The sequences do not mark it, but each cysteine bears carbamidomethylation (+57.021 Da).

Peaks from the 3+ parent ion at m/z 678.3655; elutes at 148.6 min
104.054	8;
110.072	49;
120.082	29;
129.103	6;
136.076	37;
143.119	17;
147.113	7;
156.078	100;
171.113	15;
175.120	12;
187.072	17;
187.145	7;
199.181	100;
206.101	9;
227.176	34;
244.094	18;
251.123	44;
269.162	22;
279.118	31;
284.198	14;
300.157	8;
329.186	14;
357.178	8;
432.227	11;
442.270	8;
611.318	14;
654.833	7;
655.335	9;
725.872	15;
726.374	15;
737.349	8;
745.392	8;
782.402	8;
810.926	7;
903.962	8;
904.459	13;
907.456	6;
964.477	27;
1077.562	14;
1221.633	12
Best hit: ILGEGIAASPEHIDVVYLH
Estimated probability: 99%
Alternatives: none
Modifications: none
Calculated mass: 2032.0629 Da
Mass error: +5.8 ppm
Intensity explained: 70%
Cleavages seen: 10 of 18
Source protein: Peroxisomal bifunctional enzyme (EHHADH, Q08426)
Precursor neutral mass: 2032.075 Da
Residues whose order the peaks leave open: G5-I6, P10-I13, D14-V16
Explained peaks: 110.072 -> Imm-H | 136.076 -> Imm-Y | 143.119 -> internal-LG-CO | 156.078 -> y1 | 171.113 -> internal-LG | 187.072 -> internal-GE | 199.181 -> a2 | 227.176 -> b2 | 244.094 -> internal-GEG | 269.162 -> y2 | 284.198 -> b3 | 300.157 -> internal-LGE | 357.178 -> internal-LGEG | 432.227 -> y3 | 611.318 -> y10++ | 654.833 -> y11++ | 655.335 -> y11++ M+1 | 725.872 -> y13++ | 726.374 -> y13++ M+1 | 745.392 -> y6 | 810.926 -> y15++ | 903.962 -> y17++ | 904.459 -> y17++ M+1 | 1221.633 -> y10

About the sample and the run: The sample is from Homo sapiens. Fragmentation was carried out by HCD.